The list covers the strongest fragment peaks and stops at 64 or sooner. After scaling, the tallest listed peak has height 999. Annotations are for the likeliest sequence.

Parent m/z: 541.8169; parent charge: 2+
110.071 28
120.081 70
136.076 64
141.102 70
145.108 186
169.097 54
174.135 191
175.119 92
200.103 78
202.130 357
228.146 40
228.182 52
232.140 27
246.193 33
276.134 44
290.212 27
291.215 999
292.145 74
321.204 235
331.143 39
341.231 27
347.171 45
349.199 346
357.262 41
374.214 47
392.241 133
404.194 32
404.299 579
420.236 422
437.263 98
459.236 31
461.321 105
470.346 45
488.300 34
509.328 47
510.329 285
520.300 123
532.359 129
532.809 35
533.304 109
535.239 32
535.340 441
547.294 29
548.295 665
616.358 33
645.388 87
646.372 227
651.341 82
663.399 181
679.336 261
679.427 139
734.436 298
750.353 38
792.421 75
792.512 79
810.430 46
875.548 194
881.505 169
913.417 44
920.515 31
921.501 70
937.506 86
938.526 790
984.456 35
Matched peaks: Imm-F 120.08 | whole tag 145.11 | a1 174.14 | int(AQ) 200.10 | b1 202.13 | y1 291.22 | a2 321.20 | int(AQM) 331.14 | int(FAQ) 347.17 | b2 349.20 | a3 392.24 | y2 404.30 | b3 420.24 | a4 520.30 | p-H2O++ 532.81 | p-NH3++ 533.30 | y3 535.34 | b4 548.30 | y4-H2O 645.39 | y4-NH3 646.37 | a5 651.34 | y4 663.40 | b5 679.34 | y5 734.44 | b6 792.42 | y6 881.51
Rank 1: (+144.10)-GFAQMLK(+144.10) - very high
Elemental formula: C44[13C]6H83N11[15N]2O11S
Calculated mass: 1081.6198 Da
Intensity explained: 67%
Bond coverage: 6 of 6

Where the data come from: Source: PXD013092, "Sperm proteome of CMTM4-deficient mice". Source species: Mus musculus. Conditions of this sample: material: sperm; itraq mix: Cmtm4 knockout and wild type. The peptides result from digestion with trypsin. Tandem mass spectra were obtained on Q Exactive.